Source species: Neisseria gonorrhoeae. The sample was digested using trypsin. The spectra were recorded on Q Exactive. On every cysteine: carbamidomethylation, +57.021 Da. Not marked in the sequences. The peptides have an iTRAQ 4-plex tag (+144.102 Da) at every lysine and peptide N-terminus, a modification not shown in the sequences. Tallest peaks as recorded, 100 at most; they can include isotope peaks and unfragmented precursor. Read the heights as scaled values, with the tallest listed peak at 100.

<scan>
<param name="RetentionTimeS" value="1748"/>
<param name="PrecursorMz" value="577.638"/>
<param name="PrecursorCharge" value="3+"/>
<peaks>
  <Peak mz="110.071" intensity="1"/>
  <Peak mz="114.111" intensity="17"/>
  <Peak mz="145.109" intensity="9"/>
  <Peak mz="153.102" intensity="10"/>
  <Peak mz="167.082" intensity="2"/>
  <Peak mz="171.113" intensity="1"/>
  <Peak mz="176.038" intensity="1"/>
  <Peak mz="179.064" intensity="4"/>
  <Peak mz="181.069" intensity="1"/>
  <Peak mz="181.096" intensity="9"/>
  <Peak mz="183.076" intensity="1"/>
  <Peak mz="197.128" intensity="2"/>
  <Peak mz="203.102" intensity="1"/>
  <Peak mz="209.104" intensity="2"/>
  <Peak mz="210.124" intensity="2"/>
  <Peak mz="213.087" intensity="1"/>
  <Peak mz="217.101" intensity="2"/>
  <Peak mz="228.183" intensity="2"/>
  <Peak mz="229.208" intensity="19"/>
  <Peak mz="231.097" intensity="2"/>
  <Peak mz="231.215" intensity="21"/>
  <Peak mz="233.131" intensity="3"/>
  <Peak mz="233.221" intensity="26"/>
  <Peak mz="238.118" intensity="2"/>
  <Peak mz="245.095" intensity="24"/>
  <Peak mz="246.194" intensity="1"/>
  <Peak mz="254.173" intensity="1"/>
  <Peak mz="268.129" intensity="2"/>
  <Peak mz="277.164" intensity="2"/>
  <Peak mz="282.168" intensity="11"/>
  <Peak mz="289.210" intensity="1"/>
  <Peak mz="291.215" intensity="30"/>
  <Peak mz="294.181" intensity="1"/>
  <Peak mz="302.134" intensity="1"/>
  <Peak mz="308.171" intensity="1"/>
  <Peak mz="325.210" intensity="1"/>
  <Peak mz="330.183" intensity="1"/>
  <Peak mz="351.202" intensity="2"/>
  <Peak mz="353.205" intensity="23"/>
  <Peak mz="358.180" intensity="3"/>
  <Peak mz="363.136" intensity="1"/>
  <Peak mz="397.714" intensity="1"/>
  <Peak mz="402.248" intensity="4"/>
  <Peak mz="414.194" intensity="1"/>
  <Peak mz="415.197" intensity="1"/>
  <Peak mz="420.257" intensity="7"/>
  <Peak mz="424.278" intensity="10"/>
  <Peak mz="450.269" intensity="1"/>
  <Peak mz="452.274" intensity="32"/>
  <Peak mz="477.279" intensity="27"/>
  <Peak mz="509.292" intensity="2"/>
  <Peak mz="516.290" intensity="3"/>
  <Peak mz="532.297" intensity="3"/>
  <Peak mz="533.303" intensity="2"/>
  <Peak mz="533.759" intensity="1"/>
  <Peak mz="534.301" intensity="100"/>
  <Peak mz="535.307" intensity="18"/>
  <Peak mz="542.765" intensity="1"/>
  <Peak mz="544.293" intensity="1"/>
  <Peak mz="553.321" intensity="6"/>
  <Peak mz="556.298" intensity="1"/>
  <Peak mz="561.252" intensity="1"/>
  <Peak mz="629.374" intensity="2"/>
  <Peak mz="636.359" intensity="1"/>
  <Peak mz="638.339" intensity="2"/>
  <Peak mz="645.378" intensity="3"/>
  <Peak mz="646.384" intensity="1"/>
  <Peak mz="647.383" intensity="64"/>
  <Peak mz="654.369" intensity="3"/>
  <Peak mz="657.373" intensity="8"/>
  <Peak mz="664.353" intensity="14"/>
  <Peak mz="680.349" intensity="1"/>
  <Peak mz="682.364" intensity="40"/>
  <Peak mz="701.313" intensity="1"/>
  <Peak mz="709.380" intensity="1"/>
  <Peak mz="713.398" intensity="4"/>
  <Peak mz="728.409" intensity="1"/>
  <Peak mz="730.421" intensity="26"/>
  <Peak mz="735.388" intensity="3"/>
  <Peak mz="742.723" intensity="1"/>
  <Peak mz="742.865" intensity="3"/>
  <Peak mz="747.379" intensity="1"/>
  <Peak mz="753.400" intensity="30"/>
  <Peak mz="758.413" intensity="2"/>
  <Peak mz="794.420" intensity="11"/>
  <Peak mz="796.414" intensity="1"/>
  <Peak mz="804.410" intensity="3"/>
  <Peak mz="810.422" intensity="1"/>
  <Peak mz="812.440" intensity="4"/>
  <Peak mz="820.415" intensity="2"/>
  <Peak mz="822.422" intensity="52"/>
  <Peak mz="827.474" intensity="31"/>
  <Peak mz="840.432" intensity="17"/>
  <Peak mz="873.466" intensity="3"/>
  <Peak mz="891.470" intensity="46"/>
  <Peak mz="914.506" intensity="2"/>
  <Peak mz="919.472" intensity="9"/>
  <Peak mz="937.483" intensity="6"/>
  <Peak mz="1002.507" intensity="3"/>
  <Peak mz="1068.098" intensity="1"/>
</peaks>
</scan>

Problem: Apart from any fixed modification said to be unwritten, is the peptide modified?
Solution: Yes. To be listed: oxidation on M9.

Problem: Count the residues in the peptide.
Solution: It has 14 residues.

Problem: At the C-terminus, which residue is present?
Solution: Lysine [K].

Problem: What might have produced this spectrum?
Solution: HAVTEASPM[+15.9949]LGGEK (near certain, 99%)

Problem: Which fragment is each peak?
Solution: imm(H) = 110.071 | reporter = 114.111 | tag ion = 145.109 | int AV = 171.113 | int TE-CO = 203.102 | int TE-H2O = 213.087 | int PM[+15.9949]-CO = 217.101 | int TE = 231.097 | int PM[+15.9949] = 245.095 | a1+ = 254.173 | b4++ = 277.164 | b1+ = 282.168 | y1+ = 291.215 | int TEA = 302.134 | a2+ = 325.210 | b2+ = 353.205 | int PM[+15.9949]L = 358.180 | y6++ = 397.714 | y2-H2O+ = 402.248 | int PM[+15.9949]LG = 415.197 | y2+ = 420.257 | a3+ = 424.278 | b3+ = 452.274 | y3+ = 477.279 | y4-H2O+ = 516.290 | b9-H2O++ = 533.759 | y4+ = 534.301 | y4+ 13C = 535.307 | b9++ = 542.765 | b4+ = 553.321 | y5-H2O+ = 629.374 | y5+ = 647.383 | a5+ = 654.369 | b5-H2O+ = 664.353 | b5+ = 682.364 | y6-CH4SO+ = 730.421 | b6-H2O+ = 735.388 | b6+ = 753.400 | y6+ = 794.420 | a7+ = 812.440 | b7-H2O+ = 822.422 | y7-CH4SO+ = 827.474 | b7+ = 840.432 | y7-H2O+ = 873.466 | y7+ = 891.470 | y8-CH4SO+ = 914.506 | b8-H2O+ = 919.472 | b8+ = 937.483

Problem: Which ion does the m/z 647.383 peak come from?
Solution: The identity of the m/z 647.383 peak is y5+: the last 5 residues (LGGEK), charge 1+.

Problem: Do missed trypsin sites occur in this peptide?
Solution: Missed cleavages: none.

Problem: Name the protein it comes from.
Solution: Small ribosomal subunit protein bS6 (rpsF, O07813), residues 94 to 107.